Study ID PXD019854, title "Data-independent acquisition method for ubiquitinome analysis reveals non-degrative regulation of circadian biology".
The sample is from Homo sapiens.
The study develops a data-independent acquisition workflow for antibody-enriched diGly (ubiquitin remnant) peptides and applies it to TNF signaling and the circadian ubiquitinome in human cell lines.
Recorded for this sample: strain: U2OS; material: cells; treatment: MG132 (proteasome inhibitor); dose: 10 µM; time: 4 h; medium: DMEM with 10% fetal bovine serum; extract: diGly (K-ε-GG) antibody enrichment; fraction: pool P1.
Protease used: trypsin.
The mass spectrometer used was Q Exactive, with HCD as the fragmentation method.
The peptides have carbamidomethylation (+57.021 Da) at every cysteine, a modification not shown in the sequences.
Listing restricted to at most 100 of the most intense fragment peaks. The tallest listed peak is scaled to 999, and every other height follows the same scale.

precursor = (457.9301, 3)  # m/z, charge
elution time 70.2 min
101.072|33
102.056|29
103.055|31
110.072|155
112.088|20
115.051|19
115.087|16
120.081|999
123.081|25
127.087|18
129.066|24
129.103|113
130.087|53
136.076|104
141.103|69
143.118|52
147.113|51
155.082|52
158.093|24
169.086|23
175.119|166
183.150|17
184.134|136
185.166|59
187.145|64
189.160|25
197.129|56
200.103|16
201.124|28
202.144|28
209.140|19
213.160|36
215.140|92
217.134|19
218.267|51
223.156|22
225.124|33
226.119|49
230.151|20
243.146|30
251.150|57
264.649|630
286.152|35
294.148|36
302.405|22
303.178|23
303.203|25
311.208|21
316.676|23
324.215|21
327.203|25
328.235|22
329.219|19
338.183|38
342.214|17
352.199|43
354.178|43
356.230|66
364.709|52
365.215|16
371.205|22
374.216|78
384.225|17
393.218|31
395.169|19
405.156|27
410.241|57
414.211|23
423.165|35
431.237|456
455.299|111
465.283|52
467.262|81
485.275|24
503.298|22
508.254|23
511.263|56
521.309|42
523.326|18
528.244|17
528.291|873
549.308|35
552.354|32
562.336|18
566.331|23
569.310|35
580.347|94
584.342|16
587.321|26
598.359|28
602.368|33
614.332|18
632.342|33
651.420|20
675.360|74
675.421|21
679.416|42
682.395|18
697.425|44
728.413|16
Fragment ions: 175.119 [y1] | 303.178 [y2] | 374.216 [y3] | 431.237 [y4] | 528.291 [y5] | 264.649 [y5 2+] | 675.360 [y6] | 338.183 [y6 2+] | 485.275 [b3] | 598.359 [b4] | 697.425 [b5] | 158.093 [y1-NH3] | 286.152 [y2-NH3] | 414.211 [y4-NH3] | 511.263 [y5-NH3] | 225.124 [b2-H2O] | 467.262 [b3-H2O] | 580.347 [b4-H2O] | 679.416 [b5-H2O] | 102.056 [a1] | 215.140 [a2] | 127.087 [int. PG-CO] | 129.066 [int. GA] | 155.082 [int. PG] | 185.166 [int. LV-CO] | 200.103 [int. AQ] | 213.160 [int. LV] | 226.119 [int. PGA] | 328.235 [int. LK(gg)-CO] | 354.178 [int. PGAQ] | 356.230 [int. LK(gg)] | 455.299 [int. K(gg)LV] | 602.368 [int. K(gg)LVF] | 101.072 [imm Q] | 112.088 [imm R-NH3] | 120.081 [imm F]
Proposed sequence: ELK(gg)LVFPGAQR
Posterior probability: 99%
Formula: C62H102N18O17
Theoretical neutral mass: 1370.7670 Da
Precursor error: +1.0 ppm
Explained intensity: 66%
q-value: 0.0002
Source protein: U3 small nucleolar ribonucleoprotein protein IMP4 (IMP4, Q96G21)
Neutral mass: 1370.768 Da